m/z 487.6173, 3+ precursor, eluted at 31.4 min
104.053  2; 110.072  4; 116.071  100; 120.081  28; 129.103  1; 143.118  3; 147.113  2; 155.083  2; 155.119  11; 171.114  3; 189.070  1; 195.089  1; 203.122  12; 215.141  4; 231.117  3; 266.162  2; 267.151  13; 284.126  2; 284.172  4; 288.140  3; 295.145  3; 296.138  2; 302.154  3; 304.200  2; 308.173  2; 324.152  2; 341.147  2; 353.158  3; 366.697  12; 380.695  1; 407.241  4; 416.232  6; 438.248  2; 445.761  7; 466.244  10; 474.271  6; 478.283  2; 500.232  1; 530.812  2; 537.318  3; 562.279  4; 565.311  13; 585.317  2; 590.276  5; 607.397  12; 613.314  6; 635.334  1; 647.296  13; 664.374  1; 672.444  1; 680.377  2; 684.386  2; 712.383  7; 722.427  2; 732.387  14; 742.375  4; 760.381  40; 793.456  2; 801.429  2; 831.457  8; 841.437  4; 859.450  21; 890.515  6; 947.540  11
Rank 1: VMGLIGPADPLLHK (prob. 0.99)
Molecular formula: C67H113N17O17S
Precursor mass error: +5.4 ppm
Explained intensity: 18%
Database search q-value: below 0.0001
Precursor neutral mass: 1459.830 Da
Order not shown by the fragments: V1-M2, P10-L12
Labelled peaks:
* 104.053 = imm(M)
* 110.072 = imm(H)
* 129.103 = y1-18
* 147.113 = y1
* 203.122 = a2
* 231.117 = b2
* 266.162 = y2-18
* 284.172 = y2
* 288.140 = b3
* 304.200 = y5(2+)
* 445.761 = y8(2+)
* 474.271 = y9(2+)
* 530.812 = y10(2+)
* 607.397 = y5
* 722.427 = y6
* 793.456 = y7
* 890.515 = y8
* 947.540 = y9
Probable second peptide in the scan: FFSAHGLVP, 2+, precursor 487.76. Ions: y1 116.071, y2 215.141, b2 295.145, b5 590.276, b6 647.296, y7 680.377, b7 760.381, b8 859.450

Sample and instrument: Sample conditions: material: cells; genotype: wild type; treatment: electron donor: methanol; dose: 20 mM; medium: sulfate basal medium with cobalt and vitamin B12; time: mid-exponential phase. Protease used: trypsin. The spectra come from Orbitrap Exploris 480, and fragmentation was by HCD.